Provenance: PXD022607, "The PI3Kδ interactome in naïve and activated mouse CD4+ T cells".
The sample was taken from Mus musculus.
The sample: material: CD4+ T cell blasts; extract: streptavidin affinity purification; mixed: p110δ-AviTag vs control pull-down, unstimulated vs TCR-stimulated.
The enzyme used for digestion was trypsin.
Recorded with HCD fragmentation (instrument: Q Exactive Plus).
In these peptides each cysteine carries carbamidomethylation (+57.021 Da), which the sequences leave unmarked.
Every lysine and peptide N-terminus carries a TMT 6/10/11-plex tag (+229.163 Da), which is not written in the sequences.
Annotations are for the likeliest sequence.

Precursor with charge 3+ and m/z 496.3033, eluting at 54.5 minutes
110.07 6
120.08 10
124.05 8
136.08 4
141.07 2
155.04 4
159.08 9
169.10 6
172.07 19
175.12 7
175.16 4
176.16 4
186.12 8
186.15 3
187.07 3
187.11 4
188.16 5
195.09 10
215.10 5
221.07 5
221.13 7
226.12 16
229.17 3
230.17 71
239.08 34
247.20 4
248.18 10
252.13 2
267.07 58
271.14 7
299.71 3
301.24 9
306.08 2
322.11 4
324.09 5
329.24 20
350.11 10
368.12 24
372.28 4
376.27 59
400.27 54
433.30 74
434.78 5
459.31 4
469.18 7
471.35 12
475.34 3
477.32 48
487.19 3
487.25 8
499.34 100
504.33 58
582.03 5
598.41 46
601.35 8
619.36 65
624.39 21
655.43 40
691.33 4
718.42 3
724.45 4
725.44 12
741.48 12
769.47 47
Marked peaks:
376.27,y1+
433.30,y2+
504.33,y3+
619.36,y4+
718.42,y5+
329.24,b1+
400.27,b2+
499.34,b3+
598.41,b4+
655.43,b5+
769.47,b6+
601.35,y4-H2O+
301.24,a1+
372.28,a2+
471.35,a3+
741.48,a6+
159.08,DA-CO internal
172.07,GN internal
187.07,DA internal
187.11,VD-CO internal
215.10,VD internal
271.14,VGN internal
230.17,cleaved tag
First choice: VAVVGNVDAGK
Confidence in the match: 99%
Other contenders: none
PTMs: only the fixed ones; Molecular formula: C60[13C]8H117N15[15N]2O19; Error: -2.7 ppm; Matched intensity: 65%; Cleavages seen: 10 of 10; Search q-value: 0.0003; Species: Mus musculus; Precursor neutral mass: 1485.888 Da; Order taken from the database: none